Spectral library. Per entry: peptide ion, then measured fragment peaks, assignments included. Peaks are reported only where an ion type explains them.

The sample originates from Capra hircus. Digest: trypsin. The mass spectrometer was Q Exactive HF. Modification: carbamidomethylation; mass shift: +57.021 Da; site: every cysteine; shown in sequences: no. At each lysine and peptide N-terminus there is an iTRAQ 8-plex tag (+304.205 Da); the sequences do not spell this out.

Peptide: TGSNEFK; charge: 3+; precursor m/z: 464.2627
793.391 (14) (b5+)
765.402 (11) (a5+)
664.352 (37) (b4+)
598.384 (25) (y2+)
550.311 (23) (b3+)
532.301 (21) (b3-H2O+)
451.315 (100) (y1+)
421.243 (19) (y4++)
406.254 (32) (b1+)
305.209 (29) (cleaved tag)
102.055 (54) (imm E)
Estimated probability: 98%

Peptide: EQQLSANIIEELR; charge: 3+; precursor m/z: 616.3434
1157.649 (11) (y10+)
1044.567 (43) (y9+)
957.548 (18) (y8+)
886.506 (18) (y7+)
872.478 (10) (b5-H2O+)
803.455 (15) (b4+)
772.455 (19) (y6+)
690.369 (79) (b3+)
659.372 (58) (y5+)
579.334 (19) (y10++)
562.308 (64) (b2+)
546.291 (35) (y4+)
534.310 (10) (a2+)
434.250 (100) (b1+)
417.245 (22) (y3+)
386.205 (9) (int(LSAN))
288.202 (40) (y2+)
273.120 (16) (int(SAN))
271.176 (17) (y2-NH3+)
259.095 (10) (int(EE))
243.134 (12) (int(IE))
186.087 (12) (int(AN))
175.118 (37) (y1+)
158.092 (12) (y1-NH3+)
101.071 (54) (imm Q)
Estimated probability: 99%

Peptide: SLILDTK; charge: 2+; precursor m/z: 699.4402
1006.645 (9) (y6+)
893.559 (15) (y5+)
846.520 (46) (b5+)
780.474 (30) (y4+)
731.493 (22) (b4+)
667.389 (24) (y3+)
618.409 (72) (b3+)
590.414 (25) (a3+)
552.362 (68) (y2+)
505.325 (100) (b2+)
487.314 (36) (b2-H2O+)
477.330 (33) (a2+)
451.314 (34) (y1+)
392.241 (99) (b1+)
364.245 (8) (a1+)
305.208 (24) (cleaved tag)
Estimated probability: 99%